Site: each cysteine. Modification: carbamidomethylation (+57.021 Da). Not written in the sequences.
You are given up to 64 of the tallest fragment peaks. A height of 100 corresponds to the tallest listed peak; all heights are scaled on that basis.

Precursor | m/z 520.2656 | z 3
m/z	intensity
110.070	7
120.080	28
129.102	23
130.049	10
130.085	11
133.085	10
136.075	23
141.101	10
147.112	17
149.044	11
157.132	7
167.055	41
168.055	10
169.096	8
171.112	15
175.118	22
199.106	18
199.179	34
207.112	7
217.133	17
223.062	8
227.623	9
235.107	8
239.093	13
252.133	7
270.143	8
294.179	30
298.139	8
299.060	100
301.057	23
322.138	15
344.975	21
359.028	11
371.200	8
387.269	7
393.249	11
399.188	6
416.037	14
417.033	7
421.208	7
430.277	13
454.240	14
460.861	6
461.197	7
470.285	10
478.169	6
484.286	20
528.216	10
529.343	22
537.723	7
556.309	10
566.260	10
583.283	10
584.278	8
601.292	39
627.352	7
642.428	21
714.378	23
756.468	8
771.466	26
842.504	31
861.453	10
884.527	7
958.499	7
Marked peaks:
601.292,b6
294.179,y2
120.080,immonium F
136.075,immonium Y
129.102,y1-18
714.378,y6
147.112,y1
322.138,internal SAY
454.240,b5-18
393.249,y3
130.085,y1-17
861.453,y7
583.283,b6-18
566.260,internal PFSAY
556.309,y4
227.623,b5-18^2
270.143,y4-17^2
169.096,b2-17
371.200,b4
627.352,y5
421.208,internal SAYV
958.499,y8
399.188,internal ATEP
Interpretation: KGNATEPFSAYVFK 99%
Formula: C73H107N17O21; Bond coverage: 9 of 13; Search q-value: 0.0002; Protein match: Elongation factor G (fusA, A0A0K2GC98); Organism: Nitrospira moscoviensis

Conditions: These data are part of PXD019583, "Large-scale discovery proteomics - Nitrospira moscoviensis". Organism of origin: Nitrospira moscoviensis. Sample details: run type: fraction series; strain: M-1; genome: NZ_CP011801.1; material: cells; medium: NOB mineral salts medium with nitrite; setting: membrane bioreactor, steady state; extract: soluble protein fraction, high pH reversed-phase fractionated; fraction: high pH fraction 5. Peptides were produced with trypsin as the protease. Instrument = Q Exactive.